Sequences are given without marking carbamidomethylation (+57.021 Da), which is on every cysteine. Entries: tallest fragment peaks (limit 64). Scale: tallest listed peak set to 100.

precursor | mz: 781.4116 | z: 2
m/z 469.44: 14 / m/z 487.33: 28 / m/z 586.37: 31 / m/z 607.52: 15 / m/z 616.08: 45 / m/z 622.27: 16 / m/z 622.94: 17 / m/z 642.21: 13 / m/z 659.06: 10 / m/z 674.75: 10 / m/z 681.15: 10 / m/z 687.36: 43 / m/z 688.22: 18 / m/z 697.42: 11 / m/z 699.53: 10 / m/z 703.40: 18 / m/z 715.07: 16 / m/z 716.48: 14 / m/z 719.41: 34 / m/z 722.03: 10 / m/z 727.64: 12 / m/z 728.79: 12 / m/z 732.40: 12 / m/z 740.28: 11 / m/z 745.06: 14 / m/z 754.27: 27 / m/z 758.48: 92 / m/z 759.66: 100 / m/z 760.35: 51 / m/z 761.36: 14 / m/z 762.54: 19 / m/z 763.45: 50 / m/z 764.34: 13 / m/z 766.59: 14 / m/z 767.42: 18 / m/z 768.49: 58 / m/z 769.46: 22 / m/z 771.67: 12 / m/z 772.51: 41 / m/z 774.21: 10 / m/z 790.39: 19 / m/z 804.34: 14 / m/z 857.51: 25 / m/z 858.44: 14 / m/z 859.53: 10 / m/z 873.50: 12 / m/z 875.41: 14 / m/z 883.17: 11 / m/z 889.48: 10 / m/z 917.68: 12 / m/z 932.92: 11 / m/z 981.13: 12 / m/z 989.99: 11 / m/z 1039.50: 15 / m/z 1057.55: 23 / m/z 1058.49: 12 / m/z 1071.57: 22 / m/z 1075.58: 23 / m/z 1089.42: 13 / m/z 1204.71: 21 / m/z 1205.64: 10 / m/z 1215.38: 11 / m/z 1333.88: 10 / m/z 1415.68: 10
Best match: EVEEW(+31.99)VATVQVLK
Confidence: 75%
Observed mass: 1560.809 Da
Interpreted peaks: 487.33 [y4+], 586.37 [y5+], 687.36 [y6+], 688.22 [y6+ M+1], 758.48 [y7+], 772.51 [p-H2O++], 804.34 [b6+], 857.51 [y8+], 858.44 [y8+ M+1], 875.41 [b7+], 1057.55 [b9-H2O+ or y9-H2O+], 1075.58 [y9+], 1204.71 [y10+], 1205.64 [y10+ M+1], 1415.68 [b12+]

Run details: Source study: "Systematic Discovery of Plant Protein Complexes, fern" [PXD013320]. Organism of origin: Ceratopteris richardii. Recorded for this sample: run type: fraction series; material: frond extract; extract: native extract, size exclusion chromatography. Protein cleavage by trypsin. Mass spectrometer used: Orbitrap Fusion. The fragment scans are low resolution (about ±0.5 m/z).